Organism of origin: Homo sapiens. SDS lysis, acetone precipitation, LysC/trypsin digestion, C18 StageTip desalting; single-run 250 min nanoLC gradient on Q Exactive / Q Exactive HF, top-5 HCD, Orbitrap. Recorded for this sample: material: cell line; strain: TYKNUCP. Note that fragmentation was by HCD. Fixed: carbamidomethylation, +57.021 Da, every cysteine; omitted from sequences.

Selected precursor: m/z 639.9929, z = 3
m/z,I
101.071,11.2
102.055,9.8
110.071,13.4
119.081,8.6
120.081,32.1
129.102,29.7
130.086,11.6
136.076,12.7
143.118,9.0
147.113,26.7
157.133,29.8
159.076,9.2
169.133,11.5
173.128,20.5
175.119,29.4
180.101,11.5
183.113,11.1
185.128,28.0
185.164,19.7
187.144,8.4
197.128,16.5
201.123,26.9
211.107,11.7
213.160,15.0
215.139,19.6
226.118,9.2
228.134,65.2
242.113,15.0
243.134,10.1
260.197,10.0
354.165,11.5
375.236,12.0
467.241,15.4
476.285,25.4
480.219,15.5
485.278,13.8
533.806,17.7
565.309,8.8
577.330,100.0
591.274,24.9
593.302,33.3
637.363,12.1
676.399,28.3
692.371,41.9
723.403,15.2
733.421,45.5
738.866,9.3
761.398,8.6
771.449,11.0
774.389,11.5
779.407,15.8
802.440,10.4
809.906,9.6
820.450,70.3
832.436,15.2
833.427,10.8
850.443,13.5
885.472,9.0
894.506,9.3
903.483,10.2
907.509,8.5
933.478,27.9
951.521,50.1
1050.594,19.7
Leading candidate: DLNHLVSATM[Oxidation]SGVTTSLR
Confidence: 99%
Modified residues: oxidation on M10; Elemental formula: C79H136N24O29S; Error: -3.0 ppm; Explained intensity: 54%; Measured neutral mass: 1916.957 Da; Residues the ladder does not order: D1-H4, T9-M10, S16-L17
Fragment annotation:
175.119: y1 +R
375.236: y3 +SL
476.285: y4 +T
577.330: y5 +T
676.399: y6 +V
733.421: y7 +G
820.450: y8 +S
480.219: b4
593.302: b5 +L
692.371: b6 +V
779.407: b7 +S
850.443: b8 +A
802.440: y8-H2O
211.107: b2-H2O
761.398: b7-H2O
832.436: b8-H2O
833.427: b8-NH3
933.478: b9-H2O
467.241: b9-H2O(2+)
201.123: a2
565.309: a5
159.076: int. SA
185.164: int. LV-CO
213.160: int. LV
228.134: int. LN
110.071: imm H